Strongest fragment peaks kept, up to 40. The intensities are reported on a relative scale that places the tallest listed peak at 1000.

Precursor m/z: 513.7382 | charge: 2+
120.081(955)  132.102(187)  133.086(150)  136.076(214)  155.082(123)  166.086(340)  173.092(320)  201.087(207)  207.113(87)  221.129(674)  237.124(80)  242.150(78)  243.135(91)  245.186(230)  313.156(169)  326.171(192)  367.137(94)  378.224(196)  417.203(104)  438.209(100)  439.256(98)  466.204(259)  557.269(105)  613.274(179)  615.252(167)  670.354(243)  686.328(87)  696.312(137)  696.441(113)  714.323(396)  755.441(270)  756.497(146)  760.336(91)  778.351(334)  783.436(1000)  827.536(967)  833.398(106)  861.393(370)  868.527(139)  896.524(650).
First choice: TFDGHGVFF
Probability correct: 99%
PTMs: none; Molecular formula: C50H63N11O13; Calculated mass: 1025.4607 Da; Explained intensity: 38%; Bonds covered: 4 of 8; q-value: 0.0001; Protein: Cytochrome P450 2S1 (CYP2S1, Q96SQ9); Stretches of unproven order: T1-F2, D3-G6
Matched peaks:
| m/z | ion |
|---|---|
| 166.09 | y1 |
| 313.16 | y2 |
| 778.35 | y7 |
| 615.25 | b6 |
| 714.32 | b7 |
| 861.39 | b8 |
| 760.34 | y7-H2O |
| 696.31 | b7-H2O |
| 221.13 | a2 |
| 686.33 | a7 |
| 833.40 | a8 |
| 367.14 | internal DGHG |
| 120.08 | Imm-F |
Probably mixed in: AEAERLLLI (2+, m/z 514.31): y1 132.10, b2 201.09, y2 245.19, b5 557.27, b6 670.35, y6 756.50, b7 783.44, y7 827.54, b8 896.52

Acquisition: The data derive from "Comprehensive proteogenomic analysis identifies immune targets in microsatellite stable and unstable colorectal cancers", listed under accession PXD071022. Source species: Homo sapiens. The sample: material: primary tumor tissue (sigmoid colon); clinical group: colon adenocarcinoma; extract: HLA class I peptides (W6/32 immunoprecipitation). Digestion: none; peptides measured without protease treatment. Data acquired on Orbitrap Ascend.